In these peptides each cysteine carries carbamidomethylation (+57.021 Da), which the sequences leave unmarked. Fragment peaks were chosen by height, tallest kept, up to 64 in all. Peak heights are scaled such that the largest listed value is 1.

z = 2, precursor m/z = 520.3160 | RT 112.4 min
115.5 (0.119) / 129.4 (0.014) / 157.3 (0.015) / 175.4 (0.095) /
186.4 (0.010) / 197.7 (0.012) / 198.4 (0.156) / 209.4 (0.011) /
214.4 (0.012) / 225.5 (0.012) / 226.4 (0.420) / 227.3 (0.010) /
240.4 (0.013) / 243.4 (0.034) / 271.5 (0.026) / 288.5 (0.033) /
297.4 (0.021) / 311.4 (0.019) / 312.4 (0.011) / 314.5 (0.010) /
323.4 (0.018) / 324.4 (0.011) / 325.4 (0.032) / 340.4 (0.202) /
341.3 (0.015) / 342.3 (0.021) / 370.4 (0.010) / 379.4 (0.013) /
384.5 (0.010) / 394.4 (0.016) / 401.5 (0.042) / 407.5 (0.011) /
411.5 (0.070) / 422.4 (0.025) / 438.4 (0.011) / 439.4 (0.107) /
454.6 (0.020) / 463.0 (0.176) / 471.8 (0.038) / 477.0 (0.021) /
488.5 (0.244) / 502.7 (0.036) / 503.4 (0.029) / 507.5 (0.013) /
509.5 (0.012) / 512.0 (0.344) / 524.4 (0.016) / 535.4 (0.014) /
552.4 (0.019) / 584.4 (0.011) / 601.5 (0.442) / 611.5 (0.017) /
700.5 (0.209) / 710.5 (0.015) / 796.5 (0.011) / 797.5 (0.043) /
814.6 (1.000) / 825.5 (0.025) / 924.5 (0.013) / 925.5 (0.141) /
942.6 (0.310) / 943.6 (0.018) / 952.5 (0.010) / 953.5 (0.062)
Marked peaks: 175.4 y1, 198.4 a2, 226.4 b2, 271.5 y2-17, 288.5 y2, 340.4 b3, 401.5 y3, 411.5 a4, 422.4 b4-17, 439.4 b4, 463.0 y8-18^2, 471.8 y8^2, 488.5 y4, 601.5 y5, 700.5 y6, 797.5 y7-17, 814.6 y7, 942.6 y8, 943.6 y8 iso1
Peptide: PQNVLSLLR
Estimated probability: 0.99
Could also be: none close
Modified residues: none; Formula: C46H82N14O13; Calculated monoisotopic mass: 1038.6186 Da; Precursor mass error: -1.1 ppm; Matched intensity: 73%; Backbone bonds with an ion: 8 of 8; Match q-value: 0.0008; Peptide ends: one end was not made by the enzyme; Residues the ladder does not order: none

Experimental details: The sample was obtained from Salmonella phage SPN3US. Conditions of this sample: material: cells; medium: M9CA medium with glucose. Proteins were cut into peptides with trypsin. Data acquired on Orbitrap Fusion Lumos. Fragment tolerance: 0.5 m/z.